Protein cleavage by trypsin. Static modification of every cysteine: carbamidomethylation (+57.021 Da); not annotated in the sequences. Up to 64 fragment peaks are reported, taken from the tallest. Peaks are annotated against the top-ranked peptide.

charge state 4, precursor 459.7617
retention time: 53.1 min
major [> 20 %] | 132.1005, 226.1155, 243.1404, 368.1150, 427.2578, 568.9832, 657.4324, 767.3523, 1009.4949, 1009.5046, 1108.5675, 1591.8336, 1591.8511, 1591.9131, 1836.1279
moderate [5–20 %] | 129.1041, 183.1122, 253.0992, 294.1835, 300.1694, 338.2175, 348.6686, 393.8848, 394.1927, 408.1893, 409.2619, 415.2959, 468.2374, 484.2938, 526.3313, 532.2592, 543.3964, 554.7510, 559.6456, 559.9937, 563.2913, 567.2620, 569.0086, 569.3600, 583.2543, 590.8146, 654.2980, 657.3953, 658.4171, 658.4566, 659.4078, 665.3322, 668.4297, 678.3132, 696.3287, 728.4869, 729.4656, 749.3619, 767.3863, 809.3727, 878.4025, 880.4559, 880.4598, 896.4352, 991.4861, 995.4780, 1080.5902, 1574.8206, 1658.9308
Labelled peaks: 132.1005 (y1 +L) | 415.2959 (y4 +IGI) | 543.3964 (y5 +K) | 657.4324 (y6 +N) | 696.3287 (b6) | 348.6686 (b6++) | 880.4559 (b8 +AL) | 1009.4949 (b9 +E) | 1108.5675 (b10 +V) | 1591.8511 (b15) | 568.9832 (b16+++ +I) | 526.3313 (y10-H2O++) | 183.1122 (b2-H2O) | 563.2913 (b5-H2O) | 678.3132 (b6-H2O) | 749.3619 (b7-H2O) | 991.4861 (b9-H2O) | 1574.8206 (b15-NH3)
Proposed peptide: LSKDHDALEVANKIGIL 0.99
PTMs: none; Calculated monoisotopic mass: 1835.0153 Da; Explained intensity: 41%; Cleavages seen: 9 of 16; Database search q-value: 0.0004; Precursor neutral mass: 1835.018 Da